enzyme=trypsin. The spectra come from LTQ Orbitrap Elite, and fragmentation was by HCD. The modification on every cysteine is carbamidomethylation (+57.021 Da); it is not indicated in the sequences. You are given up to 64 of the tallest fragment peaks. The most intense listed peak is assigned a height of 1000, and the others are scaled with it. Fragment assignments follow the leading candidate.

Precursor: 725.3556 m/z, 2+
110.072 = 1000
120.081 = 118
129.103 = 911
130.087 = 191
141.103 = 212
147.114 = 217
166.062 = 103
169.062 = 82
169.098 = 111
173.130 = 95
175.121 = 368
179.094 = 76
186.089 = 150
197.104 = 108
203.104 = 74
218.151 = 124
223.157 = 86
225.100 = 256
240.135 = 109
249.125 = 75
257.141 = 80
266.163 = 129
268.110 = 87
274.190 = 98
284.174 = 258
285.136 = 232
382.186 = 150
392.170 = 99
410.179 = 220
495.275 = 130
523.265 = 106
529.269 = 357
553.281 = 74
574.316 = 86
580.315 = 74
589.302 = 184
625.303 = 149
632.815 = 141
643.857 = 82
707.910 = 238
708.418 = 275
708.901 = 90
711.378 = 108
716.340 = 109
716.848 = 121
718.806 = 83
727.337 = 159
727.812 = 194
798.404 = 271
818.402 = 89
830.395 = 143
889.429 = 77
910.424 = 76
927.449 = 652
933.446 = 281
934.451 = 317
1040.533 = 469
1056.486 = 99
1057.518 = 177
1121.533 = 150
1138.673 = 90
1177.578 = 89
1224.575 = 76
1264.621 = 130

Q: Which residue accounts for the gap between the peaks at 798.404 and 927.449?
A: Difference 129.045, in line with glutamate (E) (residue mass 129.043).

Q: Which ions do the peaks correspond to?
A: 175.121 y1 +R; 274.190 y2 +V; 574.316 y4 +NW; 711.378 y5 +H; 798.404 y6 +S; 927.449 y7 +E; 1040.533 y8 +I; 1177.578 y9 +H; 589.302 y9²⁺; 1264.621 y10 +S; 632.815 y10²⁺; 186.089 b2 +GQ; 410.179 b4 +SH; 523.265 b5 +I; 910.424 y7-NH3; 169.062 b2-NH3; 392.170 b4-H2O; 382.186 a4; 716.340 prec-H2O²⁺; 716.848 prec-NH3²⁺; 110.072 imm. H

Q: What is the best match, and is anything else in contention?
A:
1. GQSHIESHNWVR, 0.99